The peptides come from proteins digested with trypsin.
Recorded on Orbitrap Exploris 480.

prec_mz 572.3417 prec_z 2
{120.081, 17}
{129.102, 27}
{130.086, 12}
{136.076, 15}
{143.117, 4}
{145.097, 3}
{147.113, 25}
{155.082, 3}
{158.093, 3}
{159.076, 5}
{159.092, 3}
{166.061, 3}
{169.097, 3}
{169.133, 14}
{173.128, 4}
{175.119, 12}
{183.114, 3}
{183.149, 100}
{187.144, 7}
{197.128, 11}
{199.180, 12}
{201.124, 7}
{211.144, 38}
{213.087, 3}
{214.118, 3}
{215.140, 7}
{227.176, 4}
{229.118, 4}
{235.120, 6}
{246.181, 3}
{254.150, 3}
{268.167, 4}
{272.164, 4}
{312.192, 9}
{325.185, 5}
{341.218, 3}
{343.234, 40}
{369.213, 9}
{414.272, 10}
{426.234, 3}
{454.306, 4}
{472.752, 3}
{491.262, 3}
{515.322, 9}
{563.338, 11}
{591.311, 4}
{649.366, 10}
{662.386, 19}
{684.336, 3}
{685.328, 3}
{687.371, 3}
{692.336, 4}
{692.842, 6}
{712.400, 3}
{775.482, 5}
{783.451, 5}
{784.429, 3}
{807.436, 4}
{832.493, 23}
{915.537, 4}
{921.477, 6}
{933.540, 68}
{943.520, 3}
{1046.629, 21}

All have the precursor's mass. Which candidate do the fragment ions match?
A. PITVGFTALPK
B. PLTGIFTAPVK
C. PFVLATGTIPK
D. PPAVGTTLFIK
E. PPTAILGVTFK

B (PLTGIFTAPVK). Matched b and y ions per candidate: 6 for A, 12 for B, 3 for C, 2 for D and 2 for E.

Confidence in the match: 99%
Interpreted peaks: a2 (183.149); y9 (933.540); y3 (343.234); b2 (211.144); y1-H2O (129.102); y1 (147.113); y8 (832.493); y10 (1046.629); y6 (662.386); Imm-F (120.081); int PV-CO (169.133); y1-NH3 (130.086); p-H2O²⁺ (563.338); int PV (197.128); y4 (414.272); y5 (515.322); b4 (369.213); b3 (312.192); int LT-CO (187.144); int LT (215.140); int TG (159.076); int APV (268.167); y9-H2O (915.537); a4 (341.218); int AP (169.097); y2 (246.181); b7-H2O (712.400)